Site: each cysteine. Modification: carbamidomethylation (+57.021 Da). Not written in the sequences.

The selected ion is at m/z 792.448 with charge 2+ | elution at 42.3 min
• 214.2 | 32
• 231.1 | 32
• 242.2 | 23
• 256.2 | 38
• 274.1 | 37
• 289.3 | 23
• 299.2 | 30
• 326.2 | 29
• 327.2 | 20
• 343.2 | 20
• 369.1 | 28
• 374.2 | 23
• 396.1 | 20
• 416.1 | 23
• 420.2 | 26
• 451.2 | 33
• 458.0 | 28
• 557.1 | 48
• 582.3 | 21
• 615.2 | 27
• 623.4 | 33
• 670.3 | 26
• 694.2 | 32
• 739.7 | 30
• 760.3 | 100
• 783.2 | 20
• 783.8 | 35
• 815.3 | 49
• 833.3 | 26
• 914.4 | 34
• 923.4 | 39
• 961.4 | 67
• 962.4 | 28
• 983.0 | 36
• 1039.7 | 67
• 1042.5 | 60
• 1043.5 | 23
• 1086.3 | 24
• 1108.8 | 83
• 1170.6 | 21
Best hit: QLTAQGAVSILQAQR
Posterior probability: 99%
Chemical formula: C67H118N22O22 | Matched intensity: 33% | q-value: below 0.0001 | Source protein: DNA polymerase III subunit alpha (dnaE, O34623) | Position in protein: 934-948 | Organism: Bacillus subtilis | Measured neutral mass: 1582.881 Da | Order not fixed by the main ion series: Q1-L2, G6-A7, S9-I10, L11-Q12, A13-R15
Peak annotations: 214.2 a2; 242.2 b2; 326.2 b3-NH3; 343.2 b3; 374.2 y3; 396.1 b4-H2O; 458.0 y8²⁺; 582.3 b6-NH3; 615.2 y5; 670.3 b7; 783.2 precursor-H2O²⁺; 815.3 y7; 914.4 y8; 1042.5 y10; 1043.5 y10 isotope; 1170.6 y11

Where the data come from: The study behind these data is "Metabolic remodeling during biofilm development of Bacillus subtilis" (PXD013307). In terms of species, the sample is from Bacillus subtilis subsp. subtilis NCIB 3610 = ATCC 6051 = DSM 10. Sample conditions: strain: NCIB 3610; material: pellicle biofilm cells; time: 28 h. The digesting enzyme was trypsin. The method of fragmentation was HCD. The fragment scans are low resolution (about ±0.5 m/z).